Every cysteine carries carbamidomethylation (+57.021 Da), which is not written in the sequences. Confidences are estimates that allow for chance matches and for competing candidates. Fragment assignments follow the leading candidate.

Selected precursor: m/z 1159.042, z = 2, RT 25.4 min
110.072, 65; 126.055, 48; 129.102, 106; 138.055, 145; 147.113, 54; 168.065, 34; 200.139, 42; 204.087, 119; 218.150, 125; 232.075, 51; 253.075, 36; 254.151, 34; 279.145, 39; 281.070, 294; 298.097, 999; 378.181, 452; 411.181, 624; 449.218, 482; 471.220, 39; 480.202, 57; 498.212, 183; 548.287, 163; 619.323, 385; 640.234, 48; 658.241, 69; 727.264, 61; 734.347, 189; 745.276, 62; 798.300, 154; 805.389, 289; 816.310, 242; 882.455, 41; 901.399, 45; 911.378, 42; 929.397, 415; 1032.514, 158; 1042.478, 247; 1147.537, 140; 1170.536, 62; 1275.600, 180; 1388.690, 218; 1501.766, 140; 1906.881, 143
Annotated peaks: 110.072 = immonium H; 129.102 = y1-H2O; 147.113 = y1; 200.139 = y2-H2O; 218.150 = y2; 232.075 = int(AC); 298.097 = b2; 378.181 = y3; 411.181 = b3; 449.218 = y4; 471.220 = int(LQDN); 480.202 = b4-H2O; 498.212 = b4; 548.287 = y5; 619.323 = y6; 640.234 = b5-H2O; 658.241 = b5; 727.264 = b6-H2O; 734.347 = y7; 745.276 = b6; 798.300 = b7-H2O; 805.389 = y8; 816.310 = b7; 901.399 = a8; 911.378 = b8-H2O; 929.397 = b8; 1032.514 = y10; 1042.478 = b9; 1147.537 = y11; 1170.536 = b10; 1275.600 = y12; 1388.690 = y13; 1501.766 = y14
Leading candidate: CHLSCSALLQDNIADAVACAK
Probability: 99%
PTMs: only the fixed ones
Molecular formula: C94H157N29O33S3
Calculated mass: 2316.0661 Da
Cleavages seen: 18 of 20
From protein: Lysozyme C (LYZ, P61626)
Location: 95-115
Organism: Homo sapiens
Measured neutral mass: 2316.069 Da
Peptide ends: one end was not made by the enzyme
Residues whose order the peaks leave open: C1-H2, N12-I13

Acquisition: Sampled organism(s): Homo sapiens. Conditions of this sample: material: sputum. Digest: trypsin. Spectra from Q Exactive HF.